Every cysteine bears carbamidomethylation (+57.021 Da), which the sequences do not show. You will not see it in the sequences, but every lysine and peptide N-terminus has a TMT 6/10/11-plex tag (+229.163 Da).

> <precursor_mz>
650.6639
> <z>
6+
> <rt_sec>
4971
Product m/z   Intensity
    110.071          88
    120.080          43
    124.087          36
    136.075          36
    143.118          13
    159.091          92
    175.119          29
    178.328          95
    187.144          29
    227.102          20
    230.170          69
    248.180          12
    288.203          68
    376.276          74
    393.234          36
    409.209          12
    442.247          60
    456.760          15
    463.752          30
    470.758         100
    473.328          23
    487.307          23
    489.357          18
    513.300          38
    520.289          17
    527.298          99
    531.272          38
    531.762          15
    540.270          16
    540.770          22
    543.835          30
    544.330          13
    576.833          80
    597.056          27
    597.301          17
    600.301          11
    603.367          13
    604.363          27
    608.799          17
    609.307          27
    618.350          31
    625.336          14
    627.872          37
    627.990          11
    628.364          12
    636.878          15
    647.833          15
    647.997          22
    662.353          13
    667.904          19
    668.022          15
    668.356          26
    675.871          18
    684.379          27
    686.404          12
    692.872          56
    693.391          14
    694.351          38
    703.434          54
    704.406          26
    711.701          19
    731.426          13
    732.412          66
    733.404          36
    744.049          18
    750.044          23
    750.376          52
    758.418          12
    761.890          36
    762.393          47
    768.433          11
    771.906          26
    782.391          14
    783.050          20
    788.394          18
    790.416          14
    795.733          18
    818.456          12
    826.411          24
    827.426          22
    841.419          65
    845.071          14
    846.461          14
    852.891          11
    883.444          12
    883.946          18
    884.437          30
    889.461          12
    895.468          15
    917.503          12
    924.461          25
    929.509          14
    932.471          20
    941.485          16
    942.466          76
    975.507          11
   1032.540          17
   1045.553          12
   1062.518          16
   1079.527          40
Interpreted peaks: 110.071 is immonium H | 120.080 is immonium F | 136.075 is immonium Y | 159.091 is immonium W | 175.119 is y(1) | 230.170 is whole tag | 288.203 is y(2) | 393.234 is b(1) | 463.752 is b(6)^2 | 520.289 is b(7)^2 | 540.270 is y(8)^2 | 576.833 is b(8)^2 | 603.367 is b(3) | 608.799 is y(9)^2 | 618.350 is b(9)-H2O^2 | 668.022 is y(13)^3 | 668.356 is y(13)^3 13C | 675.871 is b(10)^2 | 694.351 is y(5) | 711.701 is y(14)^3 | 732.412 is b(4) | 750.044 is y(15)^3 | 750.376 is y(15)^3 13C | 788.394 is y(16)^3 | 826.411 is b(12)^2 | 841.419 is y(6) | 924.461 is y(7)-H2O | 942.466 is y(7) | 1079.527 is y(8)
Ranked matches:
1) YPIEHGIITN[-17.0265]WDDMEKIWHHTFYNELR (65%)

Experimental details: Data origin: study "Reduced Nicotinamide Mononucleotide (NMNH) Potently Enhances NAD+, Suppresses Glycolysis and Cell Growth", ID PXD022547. Species sampled: Homo sapiens. Sample details: material: cultured cells. For digestion, trypsin was used. MS2 spectra: HCD, acquired on Orbitrap Fusion Lumos.